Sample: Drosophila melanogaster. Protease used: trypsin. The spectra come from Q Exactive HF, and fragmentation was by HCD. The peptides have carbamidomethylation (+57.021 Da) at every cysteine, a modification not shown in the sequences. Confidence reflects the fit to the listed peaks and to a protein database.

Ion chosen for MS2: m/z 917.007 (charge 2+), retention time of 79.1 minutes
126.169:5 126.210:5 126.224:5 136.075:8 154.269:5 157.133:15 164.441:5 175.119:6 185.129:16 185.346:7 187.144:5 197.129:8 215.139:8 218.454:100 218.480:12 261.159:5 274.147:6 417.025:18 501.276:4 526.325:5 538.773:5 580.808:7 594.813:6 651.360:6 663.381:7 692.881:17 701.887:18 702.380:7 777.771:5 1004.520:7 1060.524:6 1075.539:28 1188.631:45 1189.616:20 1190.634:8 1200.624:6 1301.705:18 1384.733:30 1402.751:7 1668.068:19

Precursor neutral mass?
A neutral mass of 1831.999 Da follows from (m/z − 1.00728) × 2.

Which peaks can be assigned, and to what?
185.129 is b2 +AL; 526.325 is b5 +LEV; 663.381 is b6 +H; 1004.520 is b9 +PED; 1075.539 is b10 +A; 1188.631 is b11 +L; 594.813 is b11 2+; 1301.705 is b12 +L; 651.360 is b12 2+; 1402.751 is b13 +T; 701.887 is b13 2+; 1384.733 is b13-H2O; 692.881 is b13-H2O 2+; 157.133 is a2; 187.144 is internal LT-CO; 197.129 is internal LT-H2O; 215.139 is internal LT

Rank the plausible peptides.
ALLEVHPEDALLTIALD
Confidence: firm

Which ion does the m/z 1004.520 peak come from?
It is b9 at m/z 1004.520: the first 9 residues (ALLEVHPED), charge 1+.

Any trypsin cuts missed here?
There are none.